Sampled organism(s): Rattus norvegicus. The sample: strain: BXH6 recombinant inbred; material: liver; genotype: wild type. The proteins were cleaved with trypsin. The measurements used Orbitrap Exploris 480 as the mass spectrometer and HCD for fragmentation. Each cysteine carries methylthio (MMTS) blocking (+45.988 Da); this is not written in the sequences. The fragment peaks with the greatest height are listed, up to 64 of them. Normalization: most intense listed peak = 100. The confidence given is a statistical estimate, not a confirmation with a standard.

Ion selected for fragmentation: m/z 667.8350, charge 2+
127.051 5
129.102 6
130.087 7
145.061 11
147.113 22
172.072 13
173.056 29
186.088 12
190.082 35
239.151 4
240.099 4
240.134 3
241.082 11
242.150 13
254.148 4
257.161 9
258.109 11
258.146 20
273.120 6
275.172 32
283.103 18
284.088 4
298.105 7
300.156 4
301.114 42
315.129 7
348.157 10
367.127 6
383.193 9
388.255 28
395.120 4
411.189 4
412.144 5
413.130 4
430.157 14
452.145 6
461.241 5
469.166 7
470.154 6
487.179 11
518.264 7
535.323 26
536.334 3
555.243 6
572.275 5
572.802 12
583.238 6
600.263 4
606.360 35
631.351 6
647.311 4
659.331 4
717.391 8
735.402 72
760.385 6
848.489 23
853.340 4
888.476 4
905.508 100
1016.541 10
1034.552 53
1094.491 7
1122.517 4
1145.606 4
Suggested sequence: DGQEGIEAFIQK
Chance of being right: 99%
Mods: none
Precursor error: +3.0 ppm
Intensity explained: 81%
Backbone bonds with an ion: 10 of 11
Measured neutral mass: 1333.655 Da
Residues whose order the peaks leave open: D1-G2
Ion assignments: y1 at 147.113 | y2 at 275.172 | y3 at 388.255 | y4 at 535.323 | y5 at 606.360 | y6 at 735.402 | y7 at 848.489 | y8 at 905.508 | y9 at 1034.552 | b2 at 173.056 | b3 at 301.114 | b4 at 430.157 | b5 at 487.179 | b6 at 600.263 | y1-H2O at 129.102 | y1-NH3 at 130.087 | y2-H2O at 257.161 | y2-NH3 at 258.146 | y6-H2O at 717.391 | y8-NH3 at 888.476 | y9-H2O at 1016.541 | y10-H2O++ at 572.802 | b3-H2O at 283.103 | b3-NH3 at 284.088 | b4-H2O at 412.144 | b4-NH3 at 413.130 | b5-H2O at 469.166 | b5-NH3 at 470.154 | b6-NH3 at 583.238 | a2 at 145.061 | a3 at 273.120 | GQ internal at 186.088 | QE-H2O internal at 240.099 | IQ internal at 242.150 | QE internal at 258.109 | EGI internal at 300.156 | GQE internal at 315.129 | EAF internal at 348.157 | IEAF internal at 461.241